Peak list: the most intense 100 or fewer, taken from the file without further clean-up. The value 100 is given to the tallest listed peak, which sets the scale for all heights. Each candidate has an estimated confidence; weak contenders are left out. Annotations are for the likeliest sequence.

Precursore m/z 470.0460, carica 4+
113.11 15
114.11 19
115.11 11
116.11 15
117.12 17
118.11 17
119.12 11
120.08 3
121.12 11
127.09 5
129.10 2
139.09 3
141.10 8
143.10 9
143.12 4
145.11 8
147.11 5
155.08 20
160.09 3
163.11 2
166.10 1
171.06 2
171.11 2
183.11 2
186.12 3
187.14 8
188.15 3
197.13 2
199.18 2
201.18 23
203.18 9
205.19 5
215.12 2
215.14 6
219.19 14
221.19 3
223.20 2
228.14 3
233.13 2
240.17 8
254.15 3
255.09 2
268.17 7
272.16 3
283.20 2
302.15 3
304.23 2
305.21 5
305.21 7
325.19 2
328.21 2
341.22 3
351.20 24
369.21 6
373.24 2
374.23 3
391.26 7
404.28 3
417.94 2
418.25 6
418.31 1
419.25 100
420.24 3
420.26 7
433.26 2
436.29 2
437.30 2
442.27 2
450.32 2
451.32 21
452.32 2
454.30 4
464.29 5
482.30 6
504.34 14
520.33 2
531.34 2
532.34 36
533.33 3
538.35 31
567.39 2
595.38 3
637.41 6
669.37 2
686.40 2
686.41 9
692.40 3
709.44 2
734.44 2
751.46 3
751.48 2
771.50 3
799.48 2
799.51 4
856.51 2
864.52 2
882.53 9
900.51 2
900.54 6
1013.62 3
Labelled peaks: 451.32 y1+ +K[iTRAQ8plex] | 538.35 y2+ +S | 637.41 y3+ +V | 751.46 y4+ +N | 419.25 b1+ +[iTRAQ8plex]-N | 532.34 b2+ +I | 686.41 b4+ +PG | 900.54 b6+ +IT | 1013.62 b7+ +L | 520.33 y2-H2O+ | 734.44 y4-NH3+ | 882.53 b6-H2O+ | 391.26 a1+ | 504.34 a2+ | 127.09 int. PG-CO | 143.12 int. GI-CO | 155.08 int. PG | 171.11 int. GI | 187.14 int. IT-CO | 197.13 int. IT-H2O | 215.14 int. IT | 254.15 int. GIT-H2O | 268.17 int. IPG | 272.16 int. GIT | 341.22 int. LLN | 369.21 int. PGIT | 595.38 int. PGITLL | 305.21 whole tag | 113.11 tag reporter | 114.11 tag reporter | 115.11 tag reporter | 116.11 tag reporter | 117.12 tag reporter | 118.11 tag reporter | 119.12 tag reporter | 121.12 tag reporter | 420.26 b1+ 13C
Leading candidate: [iTRAQ8plex]-NIPGITLLNVSK[iTRAQ8plex]
Est. probability: 99%
Modified residues: an iTRAQ 8-plex tag on the N-terminus and an iTRAQ 8-plex tag on K12; Precursor mass error: -3.1 ppm; Share of listed intensity explained: 65%; Bonds covered: 9 of 11; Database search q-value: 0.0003; Species: Mus musculus; Precursor neutral mass: 1876.155 Da; Residues the ladder does not order: P3-G4, I5-T6

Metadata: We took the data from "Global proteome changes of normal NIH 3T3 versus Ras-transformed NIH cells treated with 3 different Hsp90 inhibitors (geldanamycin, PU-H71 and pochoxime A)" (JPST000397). The sample material stems from Mus musculus. Sample conditions: material: cultured fibroblast cells; time: 24 h treatment; medium: DMEM with 10% fetal bovine serum; mixed in run: normal NIH-3T3 and Ras-transformed NIH-3T3 cells treated with vehicle (DMSO), geldanamycin, PU-H71 or pochoxime A. Digest: trypsin. Measurements were performed with TripleTOF 5600 as the instrument.